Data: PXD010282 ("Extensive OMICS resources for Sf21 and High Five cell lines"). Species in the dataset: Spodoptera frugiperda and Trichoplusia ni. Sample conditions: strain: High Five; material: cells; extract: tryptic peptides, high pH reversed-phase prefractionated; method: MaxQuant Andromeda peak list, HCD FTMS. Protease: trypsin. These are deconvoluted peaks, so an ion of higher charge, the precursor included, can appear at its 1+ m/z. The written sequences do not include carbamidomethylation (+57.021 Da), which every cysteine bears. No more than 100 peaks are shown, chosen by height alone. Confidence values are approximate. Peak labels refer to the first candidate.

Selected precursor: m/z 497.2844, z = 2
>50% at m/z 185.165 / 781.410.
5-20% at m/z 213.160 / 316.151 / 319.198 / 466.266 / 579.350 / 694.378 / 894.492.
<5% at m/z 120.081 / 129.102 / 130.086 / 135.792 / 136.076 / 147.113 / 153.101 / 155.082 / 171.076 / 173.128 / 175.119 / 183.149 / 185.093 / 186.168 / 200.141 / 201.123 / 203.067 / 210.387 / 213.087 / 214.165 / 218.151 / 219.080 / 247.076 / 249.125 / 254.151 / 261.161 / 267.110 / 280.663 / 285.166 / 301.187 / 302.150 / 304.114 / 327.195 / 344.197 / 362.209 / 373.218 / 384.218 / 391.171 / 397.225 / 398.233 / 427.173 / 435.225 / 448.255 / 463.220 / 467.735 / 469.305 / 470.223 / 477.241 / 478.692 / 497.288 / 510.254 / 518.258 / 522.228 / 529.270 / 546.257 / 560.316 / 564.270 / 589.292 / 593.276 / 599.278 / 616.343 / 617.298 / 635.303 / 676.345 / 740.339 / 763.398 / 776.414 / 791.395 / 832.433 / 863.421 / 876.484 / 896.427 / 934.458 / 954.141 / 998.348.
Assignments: 147.113 [y(1)] | 218.151 [y(2)] | 319.198 [y(3)] | 466.266 [y(4)] | 579.350 [y(5)] | 694.378 [y(6)] | 781.410 [y(7)] | 894.492 [y(8)] | 213.160 [b(2)] | 776.414 [b(7)] | 129.102 [y(1)-H2O] | 130.086 [y(1)-NH3] | 200.141 [y(2)-H2O] | 201.123 [y(2)-NH3] | 301.187 [y(3)-H2O] | 448.255 [y(4)-H2O] | 763.398 [y(7)-H2O] | 876.484 [y(8)-H2O] | 185.165 [a(2)] | 497.288 [precursor++] | 203.067 [SD internal] | 249.125 [FT internal] | 261.161 [LF internal] | 316.151 [ISD internal] | 344.197 [LFT-H2O internal] | 362.209 [LFT internal] | 463.220 [SDLF internal] | 120.081 [imm. F] | 186.168 [a(2) isotope] | 214.165 [b(2) isotope]
Sequence: VISDLFTAK
Est. probability: 99%
Theoretical neutral mass: 992.5542 Da
Error: -0.0 ppm
Bond coverage: 8 of 8
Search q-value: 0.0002
Source protein: IST1 homolog (LOC113502319, A0A7E5WGZ8)
Protein positions: 119-127
Measured neutral mass: 992.554 Da
Residues whose order the peaks leave open: none